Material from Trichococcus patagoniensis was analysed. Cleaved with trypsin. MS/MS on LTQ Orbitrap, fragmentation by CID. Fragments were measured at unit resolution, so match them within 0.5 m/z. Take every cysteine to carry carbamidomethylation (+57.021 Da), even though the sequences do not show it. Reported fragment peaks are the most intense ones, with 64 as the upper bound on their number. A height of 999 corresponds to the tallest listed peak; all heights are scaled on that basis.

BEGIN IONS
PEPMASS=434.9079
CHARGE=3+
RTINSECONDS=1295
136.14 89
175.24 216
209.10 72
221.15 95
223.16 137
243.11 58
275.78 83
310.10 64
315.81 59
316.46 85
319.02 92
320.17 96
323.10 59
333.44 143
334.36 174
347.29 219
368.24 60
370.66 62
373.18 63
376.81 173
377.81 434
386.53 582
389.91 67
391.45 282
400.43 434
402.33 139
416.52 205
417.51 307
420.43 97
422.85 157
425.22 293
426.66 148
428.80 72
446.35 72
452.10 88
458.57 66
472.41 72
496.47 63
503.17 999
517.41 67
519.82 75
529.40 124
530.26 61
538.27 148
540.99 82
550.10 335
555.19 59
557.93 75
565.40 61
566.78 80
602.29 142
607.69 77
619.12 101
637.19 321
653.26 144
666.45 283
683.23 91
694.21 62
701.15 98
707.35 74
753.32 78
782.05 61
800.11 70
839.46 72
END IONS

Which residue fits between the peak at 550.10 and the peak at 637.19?
Observed difference: 87.09. Matching residue: serine (S). Residue mass: 87.03.

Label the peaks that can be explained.
347.29 = y3 +TVK | 446.35 = y4 +V | 503.17 = y5 +G | 666.45 = y6 +Y | 333.44 = y6 2+ | 753.32 = y7 +S | 566.78 = y10 2+ +HLE | 602.29 = y11 2+ +A | 550.10 = b5 | 275.78 = b5 2+ | 637.19 = b6 +S | 319.02 = b6 2+ | 400.43 = b7 2+ +Y | 529.40 = b10 2+ +GVT | 136.14 = Y immonium

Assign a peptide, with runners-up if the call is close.
VAHLESYGVTVK - high

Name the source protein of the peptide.
3-oxoacyl-[acyl-carrier-protein] reductase (C8U37_10975, A0A2T5IKF3), residues 45 to 56.

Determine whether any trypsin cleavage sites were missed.
No site was missed.

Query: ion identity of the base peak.
The signal at m/z 503.17 is annotated y5: the last 5 residues (GVTVK), charge 1+.

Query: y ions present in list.
y3, y4, y5, y6, y7, y10 and y11.